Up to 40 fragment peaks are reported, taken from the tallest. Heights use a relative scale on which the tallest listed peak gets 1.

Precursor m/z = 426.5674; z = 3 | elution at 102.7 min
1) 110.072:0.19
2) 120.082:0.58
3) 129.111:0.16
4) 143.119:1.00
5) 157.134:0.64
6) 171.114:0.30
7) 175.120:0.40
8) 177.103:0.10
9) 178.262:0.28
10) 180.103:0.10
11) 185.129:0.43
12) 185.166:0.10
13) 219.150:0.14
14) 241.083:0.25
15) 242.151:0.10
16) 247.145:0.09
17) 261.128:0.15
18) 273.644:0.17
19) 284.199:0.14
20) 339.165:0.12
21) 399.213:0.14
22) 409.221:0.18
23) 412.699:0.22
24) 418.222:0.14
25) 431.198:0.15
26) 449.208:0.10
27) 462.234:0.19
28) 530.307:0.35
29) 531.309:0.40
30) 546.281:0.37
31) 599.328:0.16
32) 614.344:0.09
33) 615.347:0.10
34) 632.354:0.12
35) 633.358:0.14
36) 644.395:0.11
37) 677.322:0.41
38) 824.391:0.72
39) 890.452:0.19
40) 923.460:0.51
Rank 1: AVAIVFMHAYR
How sure: 99%
PTMs: none | Molecular formula: C60H92N16O13S | Theoretical neutral mass: 1276.6750 Da | Matched intensity: 67% | Backbone bonds with an ion: 8 of 10 | Protein match: Probable N-methylhydantoinase (ATP-hydrolyzing)/5-oxoprolinase protein (RHE_PE00300, Q2K0U1) | Protein positions: 160-170 | Organism: Rhizobium etli | Order not shown by the fragments: A1-V2, A9-Y10
Interpreted peaks: 175.120: y1 | 409.221: y3 | 546.281: y4 | 273.644: y4^2+ | 677.322: y5 | 339.165: y5^2+ | 824.391: y6 | 412.699: y6^2+ | 923.460: y7 | 462.234: y7^2+ | 171.114: b2 | 242.151: b3 | 143.119: a2 | 157.134: int AI-28 | 185.129: int AI | 219.150: int VF-28 | 247.145: int VF | 284.199: int VAI | 110.072: imm. H | 120.082: imm. F

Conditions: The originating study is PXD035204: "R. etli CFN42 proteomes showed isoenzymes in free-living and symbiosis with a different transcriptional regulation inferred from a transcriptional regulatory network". The sample material stems from Rhizobium etli CFN 42. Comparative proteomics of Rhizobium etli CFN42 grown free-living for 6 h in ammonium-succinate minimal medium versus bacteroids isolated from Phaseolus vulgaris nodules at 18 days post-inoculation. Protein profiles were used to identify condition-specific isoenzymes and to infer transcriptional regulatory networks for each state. Experimental condition: strain: CFN42; material: bacteroids from root nodules; setting: symbiosis with Phaseolus vulgaris; time: 18 days post-inoculation. For digestion, trypsin was used. For these measurements the instrument was LTQ and fragmentation was done by HCD.